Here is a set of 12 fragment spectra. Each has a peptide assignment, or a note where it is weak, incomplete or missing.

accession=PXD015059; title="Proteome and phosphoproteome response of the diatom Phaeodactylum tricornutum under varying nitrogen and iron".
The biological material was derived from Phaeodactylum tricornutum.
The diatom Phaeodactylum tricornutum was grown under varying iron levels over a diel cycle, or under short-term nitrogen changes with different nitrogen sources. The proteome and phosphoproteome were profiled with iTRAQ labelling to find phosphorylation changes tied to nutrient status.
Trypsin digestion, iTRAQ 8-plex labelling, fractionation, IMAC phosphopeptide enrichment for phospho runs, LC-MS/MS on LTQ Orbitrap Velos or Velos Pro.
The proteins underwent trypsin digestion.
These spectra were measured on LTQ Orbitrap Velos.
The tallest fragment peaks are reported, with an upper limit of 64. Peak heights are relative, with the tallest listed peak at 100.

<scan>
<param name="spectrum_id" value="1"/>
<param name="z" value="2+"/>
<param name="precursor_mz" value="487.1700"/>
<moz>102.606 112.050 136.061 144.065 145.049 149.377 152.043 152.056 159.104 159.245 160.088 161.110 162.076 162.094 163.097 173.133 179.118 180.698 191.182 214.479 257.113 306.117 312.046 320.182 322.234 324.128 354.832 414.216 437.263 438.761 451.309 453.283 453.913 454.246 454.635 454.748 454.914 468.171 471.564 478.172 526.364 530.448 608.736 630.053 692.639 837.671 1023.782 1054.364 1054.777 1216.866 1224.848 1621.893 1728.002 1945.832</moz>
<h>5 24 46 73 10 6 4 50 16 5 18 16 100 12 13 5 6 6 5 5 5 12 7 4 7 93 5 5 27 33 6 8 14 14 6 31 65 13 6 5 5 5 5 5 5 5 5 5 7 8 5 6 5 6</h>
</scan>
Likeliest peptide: unidentified

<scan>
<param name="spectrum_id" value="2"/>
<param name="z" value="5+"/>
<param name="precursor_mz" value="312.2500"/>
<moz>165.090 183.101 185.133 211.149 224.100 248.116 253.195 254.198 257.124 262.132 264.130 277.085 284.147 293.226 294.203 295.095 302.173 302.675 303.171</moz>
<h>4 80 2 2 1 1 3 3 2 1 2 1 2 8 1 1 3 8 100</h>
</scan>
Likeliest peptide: none found

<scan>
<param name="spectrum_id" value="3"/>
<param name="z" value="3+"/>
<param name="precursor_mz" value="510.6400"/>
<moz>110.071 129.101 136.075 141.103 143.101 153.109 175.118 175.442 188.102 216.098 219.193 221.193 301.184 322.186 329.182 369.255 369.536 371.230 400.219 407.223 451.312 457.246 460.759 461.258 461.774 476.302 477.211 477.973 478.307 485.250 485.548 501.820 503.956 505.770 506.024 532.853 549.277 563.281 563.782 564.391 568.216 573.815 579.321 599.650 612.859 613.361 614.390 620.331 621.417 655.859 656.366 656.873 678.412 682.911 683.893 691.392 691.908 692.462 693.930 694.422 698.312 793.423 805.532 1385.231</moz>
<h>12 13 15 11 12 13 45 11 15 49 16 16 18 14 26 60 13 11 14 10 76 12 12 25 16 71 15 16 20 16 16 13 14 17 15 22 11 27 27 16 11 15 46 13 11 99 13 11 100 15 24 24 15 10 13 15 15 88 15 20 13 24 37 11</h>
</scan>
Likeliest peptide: [iTRAQ8plex]-K[iTRAQ8plex]VDIYQR - unlikely
Fragment ions:
| m/z | ion |
|---|---|
| 476.302 | b3++ |
| 369.255 | b1++ |
| 579.321 | y4+ |
| 175.118 | y1+ |
| 793.423 | y6+ |
| 532.853 | b4++ |
| 678.412 | b6++ |
| 136.075 | immonium Y |
| 614.390 | b5++ |

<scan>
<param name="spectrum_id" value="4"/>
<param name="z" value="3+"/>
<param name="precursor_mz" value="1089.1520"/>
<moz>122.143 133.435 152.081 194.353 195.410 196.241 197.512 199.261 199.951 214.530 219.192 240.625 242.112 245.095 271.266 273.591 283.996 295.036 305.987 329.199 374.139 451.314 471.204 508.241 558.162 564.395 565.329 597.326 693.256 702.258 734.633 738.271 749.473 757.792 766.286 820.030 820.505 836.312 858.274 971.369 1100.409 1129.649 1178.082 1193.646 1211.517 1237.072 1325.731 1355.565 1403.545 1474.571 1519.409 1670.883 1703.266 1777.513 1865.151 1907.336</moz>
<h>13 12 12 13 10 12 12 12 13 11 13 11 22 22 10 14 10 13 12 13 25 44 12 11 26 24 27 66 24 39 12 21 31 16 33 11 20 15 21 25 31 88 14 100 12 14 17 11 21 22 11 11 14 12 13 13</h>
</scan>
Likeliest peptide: [Acetyl]-S[Phospho]DSEDYHIESTDAGASATIPM[Oxidation]EAGQIK[iTRAQ8plex] - likely; [Acetyl]-SDS[Phospho]EDYHIESTDAGASATIPM[Oxidation]EAGQIK[iTRAQ8plex] - unlikely
Positional isomers that this scan does not fully resolve.
Organism: Phaeodactylum tricornutum
Fragment ions (first sequence):
| m/z | ion |
|---|---|
| 1193.646 | y8+ |
| 597.326 | y8++ |
| 451.314 | y1+ |
| 702.258 | b12-H3PO4++ |
| 766.286 | b14-H3PO4++ |
| 1100.409 | b9-H3PO4+ |
| 749.473 | y4+ |
| 558.162 | b5-H3PO4+ |
| 971.369 | b8-H3PO4+ |
| 564.395 | y2+ |
| 245.095 | internal PM[Oxidation] |
| 1474.571 | b13-H3PO4+ |
| 858.274 | b7-H3PO4+ |
| 820.505 | y5+ |

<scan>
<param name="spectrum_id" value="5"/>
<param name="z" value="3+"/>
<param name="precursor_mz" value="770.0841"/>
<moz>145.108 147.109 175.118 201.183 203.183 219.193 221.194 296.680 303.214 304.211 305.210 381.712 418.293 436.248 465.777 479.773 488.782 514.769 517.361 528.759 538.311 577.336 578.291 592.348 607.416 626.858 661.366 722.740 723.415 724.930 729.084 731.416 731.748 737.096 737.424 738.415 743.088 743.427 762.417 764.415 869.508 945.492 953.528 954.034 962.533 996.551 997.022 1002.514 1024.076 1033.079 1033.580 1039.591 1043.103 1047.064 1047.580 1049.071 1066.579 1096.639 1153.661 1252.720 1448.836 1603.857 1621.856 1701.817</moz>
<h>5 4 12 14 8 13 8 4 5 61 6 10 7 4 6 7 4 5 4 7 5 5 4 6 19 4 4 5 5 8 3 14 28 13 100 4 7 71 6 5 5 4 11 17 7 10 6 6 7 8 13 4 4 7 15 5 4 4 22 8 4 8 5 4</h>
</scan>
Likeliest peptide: [iTRAQ8plex]-MRST[Phospho]PVVGGGLFDK[iTRAQ8plex]R - possible; [iTRAQ8plex]-MRS[Phospho]TPVVGGGLFDK[iTRAQ8plex]R - possible
Positional isomers that this scan does not fully resolve.
Organism: Phaeodactylum tricornutum
Fragment ions (first sequence):
| m/z | ion |
|---|---|
| 737.424 | prec-H3PO4+++ |
| 304.211 | y2++ |
| 1153.661 | y8+ |
| 607.416 | y2+ |
| 175.118 | y1+ |
| 381.712 | b4-H3PO4++ |
| 724.930 | y11++ |
| 1603.857 | b13-H3PO4+ |
| 1252.720 | y9+ |
| 528.759 | b6++ |
| 479.773 | b6-H3PO4++ |
| 762.417 | b4-H3PO4+ |
| 305.210 | whole tag |
| 592.348 | b2+ |
| 869.508 | y4+ |
| 577.336 | y8++ |
| 764.415 | prec-NH3+++ |
| 578.291 | b7++ |
| 626.858 | y9++ |
| 1448.836 | y11+ |
| 661.366 | b3-H2O+ |
| 436.248 | b1+ |
| 296.680 | b2++ |
| 1701.817 | b13+ |
| 1096.639 | y7+ |

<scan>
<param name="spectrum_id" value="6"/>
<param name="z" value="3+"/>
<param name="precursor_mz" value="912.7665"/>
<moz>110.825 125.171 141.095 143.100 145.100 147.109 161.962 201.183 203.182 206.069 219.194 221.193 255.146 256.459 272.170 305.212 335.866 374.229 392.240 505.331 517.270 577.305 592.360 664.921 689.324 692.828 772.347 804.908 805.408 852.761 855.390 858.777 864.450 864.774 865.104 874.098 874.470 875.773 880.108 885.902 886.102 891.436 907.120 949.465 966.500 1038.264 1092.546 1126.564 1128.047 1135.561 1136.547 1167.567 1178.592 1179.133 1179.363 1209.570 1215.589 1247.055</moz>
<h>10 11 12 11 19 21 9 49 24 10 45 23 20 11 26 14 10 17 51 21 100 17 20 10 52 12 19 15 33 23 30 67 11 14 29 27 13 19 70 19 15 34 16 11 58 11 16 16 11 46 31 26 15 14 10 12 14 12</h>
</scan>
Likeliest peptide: [iTRAQ8plex]-SISTSADGTYK[iTRAQ8plex]M[Oxidation]T[Phospho]GDTGSPR - possible; [iTRAQ8plex]-SISTSADGTY[Phospho]K[iTRAQ8plex]M[Oxidation]TGDTGSPR - unlikely; [iTRAQ8plex]-SISTSADGT[Phospho]YK[iTRAQ8plex]M[Oxidation]TGDTGSPR - unlikely
Positional isomers that this scan does not fully resolve.
Organism: Phaeodactylum tricornutum
Fragment ions (first sequence):
| m/z | ion |
|---|---|
| 517.270 | y5+ |
| 880.108 | prec-H3PO4+++ |
| 966.500 | b7+ |
| 689.324 | y7+ |
| 392.240 | b1+ |
| 891.436 | prec-CH4SO+++ |
| 272.170 | y2+ |
| 505.331 | b2+ |
| 255.146 | y2-NH3+ |
| 592.360 | b3+ |
| 772.347 | y8-H3PO4+ |
| 885.902 | y13++ |
| 305.212 | whole tag |

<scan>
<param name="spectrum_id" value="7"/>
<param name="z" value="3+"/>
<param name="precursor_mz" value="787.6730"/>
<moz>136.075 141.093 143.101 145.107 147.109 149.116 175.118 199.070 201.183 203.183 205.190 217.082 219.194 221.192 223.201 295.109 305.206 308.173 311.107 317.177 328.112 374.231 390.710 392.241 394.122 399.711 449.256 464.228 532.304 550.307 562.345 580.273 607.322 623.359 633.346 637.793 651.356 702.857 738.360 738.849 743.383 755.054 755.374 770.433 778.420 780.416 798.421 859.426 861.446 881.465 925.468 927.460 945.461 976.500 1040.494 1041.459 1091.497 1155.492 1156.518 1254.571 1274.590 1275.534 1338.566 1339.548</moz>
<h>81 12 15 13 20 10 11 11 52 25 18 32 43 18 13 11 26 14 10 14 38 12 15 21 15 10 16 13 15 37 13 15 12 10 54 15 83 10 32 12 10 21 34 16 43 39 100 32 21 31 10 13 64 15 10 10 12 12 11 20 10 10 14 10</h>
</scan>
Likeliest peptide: [iTRAQ8plex]-SGTTFM[Oxidation]YDDM[Oxidation]K[iTRAQ8plex]ES[Phospho]E - confident
Calculated mass: 2360.0051 Da; Organism: Phaeodactylum tricornutum; Residues the ladder does not order: Y7-D9, M10-E14
Fragment ions:
| m/z | ion |
|---|---|
| 798.421 | b5+ |
| 651.356 | b4+ |
| 136.075 | immonium Y |
| 945.461 | b6+ |
| 633.346 | b4-H2O+ |
| 778.420 | y4-H3PO4+ |
| 780.416 | b5-H2O+ |
| 550.307 | b3+ |
| 217.082 | y2-H3PO4+ |
| 392.241 | b1+ |
| 449.256 | b2+ |
| 532.304 | b3-H2O+ |
| 394.122 | internal YDD |
| 1338.566 | b9+ |
| 562.345 | internal K[iTRAQ8plex]E |
| 1155.492 | y7-H3PO4+ |
| 295.109 | internal FM[Oxidation] |
| 623.359 | a4+ |

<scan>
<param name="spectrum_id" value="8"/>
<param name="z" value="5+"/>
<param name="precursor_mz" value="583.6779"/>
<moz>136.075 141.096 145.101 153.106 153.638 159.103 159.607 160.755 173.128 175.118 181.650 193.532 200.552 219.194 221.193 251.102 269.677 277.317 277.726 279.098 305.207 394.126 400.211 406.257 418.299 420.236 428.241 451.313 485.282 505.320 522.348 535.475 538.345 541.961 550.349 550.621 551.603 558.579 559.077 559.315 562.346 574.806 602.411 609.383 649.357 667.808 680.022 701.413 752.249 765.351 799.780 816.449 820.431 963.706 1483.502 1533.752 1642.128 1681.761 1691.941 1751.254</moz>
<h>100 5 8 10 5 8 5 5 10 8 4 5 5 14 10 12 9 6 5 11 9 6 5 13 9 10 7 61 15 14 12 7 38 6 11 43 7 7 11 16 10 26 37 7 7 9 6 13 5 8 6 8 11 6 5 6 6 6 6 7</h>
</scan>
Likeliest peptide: [iTRAQ8plex]-TVGSGGGYGDQS[Phospho]VATVDYDYSK[iTRAQ8plex] - unlikely; [iTRAQ8plex]-TVGSGGGY[Phospho]GDQSVATVDYDYSK[iTRAQ8plex] - unlikely; [iTRAQ8plex]-TVGS[Phospho]GGGYGDQSVATVDYDYSK[iTRAQ8plex] - unlikely; [iTRAQ8plex]-TVGSGGGYGDQSVATVDY[Phospho]DYSK[iTRAQ8plex] - unlikely
Positional isomers that this scan does not fully resolve.
Fragment ions (first sequence):
| m/z | ion |
|---|---|
| 136.075 | immonium Y |
| 451.313 | y1+ |
| 538.345 | y2+ |
| 505.320 | b2+ |
| 701.413 | y3+ |
| 406.257 | b1+ |
| 820.431 | b7+ |
| 562.346 | b3+ |
| 269.677 | y2++ |
| 816.449 | y4+ |
| 1533.752 | y11-H3PO4+ |
| 400.211 | y4-NH3++ |

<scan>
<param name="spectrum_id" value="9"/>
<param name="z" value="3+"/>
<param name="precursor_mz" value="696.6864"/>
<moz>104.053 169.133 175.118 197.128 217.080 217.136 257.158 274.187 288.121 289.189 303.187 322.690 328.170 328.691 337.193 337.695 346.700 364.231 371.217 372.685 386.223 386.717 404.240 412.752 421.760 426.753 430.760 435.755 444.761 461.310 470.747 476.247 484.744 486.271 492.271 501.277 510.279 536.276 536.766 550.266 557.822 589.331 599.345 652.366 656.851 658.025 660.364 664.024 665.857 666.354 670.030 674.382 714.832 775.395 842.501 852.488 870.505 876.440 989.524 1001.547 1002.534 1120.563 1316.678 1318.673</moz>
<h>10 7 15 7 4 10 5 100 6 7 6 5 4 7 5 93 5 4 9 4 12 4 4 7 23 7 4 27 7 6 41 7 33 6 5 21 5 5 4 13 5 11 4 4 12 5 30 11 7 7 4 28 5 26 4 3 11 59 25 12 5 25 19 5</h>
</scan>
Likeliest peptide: [iTRAQ8plex]-RGSS[Phospho]PVMITDALSDVR - confident
Calculated mass: 2087.0389 Da; Organism: Phaeodactylum tricornutum; Residues the ladder does not order: G2-S3, P5-V6, S13-D14
Fragment ions:
| m/z | ion |
|---|---|
| 274.187 | y2+ |
| 337.695 | b4-H3PO4++ |
| 876.440 | y8+ |
| 484.744 | b6++ |
| 660.364 | y6+ |
| 674.382 | b4-H3PO4+ |
| 435.755 | b6-H3PO4++ |
| 775.395 | y7+ |
| 989.524 | y9+ |
| 1120.563 | y10+ |
| 501.277 | b7-H3PO4++ |
| 1316.678 | y12+ |
| 175.118 | y1+ |
| 550.266 | b7++ |
| 1001.547 | b7-H3PO4+ |
| 386.223 | b5-H3PO4++ |
| 664.024 | prec-H3PO4+++ |
| 589.331 | y5+ |
| 870.505 | b6-H3PO4+ |
| 104.053 | immonium M |
| 476.247 | y4+ |
| 666.354 | b10-H3PO4++ isotope |
| 169.133 | internal PV-CO |
| 197.128 | internal PV |
| 665.857 | b10-H3PO4++ |
| 288.121 | internal TDA |
| 461.310 | b1+ |
| 303.187 | b3++ |
| 557.822 | b8-H3PO4++ |
| 257.158 | y2-NH3+ |
| 328.170 | internal PVM |
| 217.080 | internal TD |

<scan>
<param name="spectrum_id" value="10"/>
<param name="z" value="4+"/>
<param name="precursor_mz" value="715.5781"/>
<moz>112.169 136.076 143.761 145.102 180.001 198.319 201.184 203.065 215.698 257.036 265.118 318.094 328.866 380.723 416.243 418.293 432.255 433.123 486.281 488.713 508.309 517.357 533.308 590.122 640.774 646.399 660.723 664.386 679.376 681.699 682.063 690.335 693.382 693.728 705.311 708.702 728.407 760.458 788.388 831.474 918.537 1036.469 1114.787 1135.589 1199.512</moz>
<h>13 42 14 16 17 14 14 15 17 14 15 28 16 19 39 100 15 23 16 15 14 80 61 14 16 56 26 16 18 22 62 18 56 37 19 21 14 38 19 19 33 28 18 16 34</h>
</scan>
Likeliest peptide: [iTRAQ8plex]-IVENASVDSDDIYTM[Oxidation]S[Phospho]GETGSLR - probable
Calculated mass: 2858.2836 Da; Organism: Phaeodactylum tricornutum; Residues the ladder does not order: V7-E18, G20-R23
Fragment ions:
| m/z | ion |
|---|---|
| 418.293 | b1+ |
| 517.357 | b2+ |
| 533.308 | y5+ |
| 646.399 | b3+ |
| 136.076 | immonium Y |
| 760.458 | b4+ |
| 1199.512 | y11-H3PO4+ |
| 918.537 | b6+ |
| 1036.469 | y10-H3PO4+ |
| 318.094 | internal DSD |
| 831.474 | b5+ |
| 788.388 | y8-H3PO4+ |
| 203.065 | internal DS |
| 432.255 | y4+ |
| 265.118 | internal YT |

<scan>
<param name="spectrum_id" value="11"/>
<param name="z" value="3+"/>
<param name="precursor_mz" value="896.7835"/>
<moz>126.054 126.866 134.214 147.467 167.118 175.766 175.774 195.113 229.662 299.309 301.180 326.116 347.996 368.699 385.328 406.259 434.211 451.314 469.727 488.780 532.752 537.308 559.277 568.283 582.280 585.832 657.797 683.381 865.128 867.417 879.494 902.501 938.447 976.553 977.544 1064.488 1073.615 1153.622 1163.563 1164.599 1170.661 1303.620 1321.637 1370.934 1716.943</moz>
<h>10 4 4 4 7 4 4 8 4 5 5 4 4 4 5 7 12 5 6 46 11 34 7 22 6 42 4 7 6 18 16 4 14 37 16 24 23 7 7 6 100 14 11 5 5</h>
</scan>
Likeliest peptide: [iTRAQ8plex]-TMTNDAGS[Phospho]VASVPPPPVISGGPPR - confident
Calculated mass: 2687.3297 Da; Organism: Phaeodactylum tricornutum; Residues the ladder does not order: M2-D5, G7-V12, P16-V17, I18-R24
Fragment ions:
| m/z | ion |
|---|---|
| 1170.661 | y12+ |
| 488.780 | y10++ |
| 585.832 | y12++ |
| 976.553 | y10+ |
| 1064.488 | b8-H3PO4+ |
| 1073.615 | y11+ |
| 867.417 | b5+ |
| 879.494 | y9+ |
| 938.447 | b6+ |
| 1321.637 | b11-H3PO4+ |
| 195.113 | internal PP |
| 1153.622 | y12-NH3+ |
| 167.118 | internal PP-CO |
| 406.259 | b1+ |
| 683.381 | y7+ |
| 1163.563 | b9-H3PO4+ |

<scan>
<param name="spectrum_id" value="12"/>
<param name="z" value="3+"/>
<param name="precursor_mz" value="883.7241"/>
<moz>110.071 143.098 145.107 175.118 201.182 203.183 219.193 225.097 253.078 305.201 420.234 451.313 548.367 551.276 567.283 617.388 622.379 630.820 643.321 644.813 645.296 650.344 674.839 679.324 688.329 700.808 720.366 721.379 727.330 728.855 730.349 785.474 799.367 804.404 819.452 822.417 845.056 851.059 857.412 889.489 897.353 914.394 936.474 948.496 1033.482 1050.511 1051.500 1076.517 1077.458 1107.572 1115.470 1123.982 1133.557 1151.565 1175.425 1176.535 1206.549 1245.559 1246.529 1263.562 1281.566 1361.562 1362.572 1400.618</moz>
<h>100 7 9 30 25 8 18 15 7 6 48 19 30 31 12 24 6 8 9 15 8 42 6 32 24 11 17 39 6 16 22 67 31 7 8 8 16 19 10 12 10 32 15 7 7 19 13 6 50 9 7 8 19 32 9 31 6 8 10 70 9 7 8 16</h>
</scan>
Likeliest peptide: [iTRAQ8plex]-DMVATNNTHSVYDS[Phospho]SSSFFR - probable
Calculated mass: 2648.1521 Da; Organism: Phaeodactylum tricornutum; Residues the ladder does not order: Y12-D13, S16-F19
Fragment ions:
| m/z | ion |
|---|---|
| 110.071 | immonium H |
| 1263.562 | y11-H3PO4+ |
| 1077.458 | y9-H3PO4+ |
| 420.234 | b1+ |
| 650.344 | b3+ |
| 721.379 | b4+ |
| 679.324 | b10-H2O++ |
| 914.394 | y8-H3PO4+ |
| 1151.565 | b8+ |
| 799.367 | y7-H3PO4+ |
| 551.276 | b2+ |
| 1176.535 | y10-H3PO4+ |
| 175.118 | y1+ |
| 688.329 | b10++ |
| 730.349 | y6+ |
| 1133.557 | b8-H2O+ |
| 1050.511 | b7+ |
| 851.059 | prec-H3PO4+++ |
| 728.855 | b11-H2O++ |
| 1400.618 | y12-H3PO4+ |
| 644.813 | b9++ |
| 225.097 | internal HS |
| 936.474 | b6+ |
| 700.808 | y12-H3PO4++ |
| 897.353 | y7+ |
| 1175.425 | y9+ |
| 643.321 | y5+ |
| 822.417 | b5+ |
| 1362.572 | y11+ isotope |
| 1033.482 | b7-NH3+ |
| 804.404 | b5-H2O+ |
| 1361.562 | y11+ |
| 1115.470 | y19++ |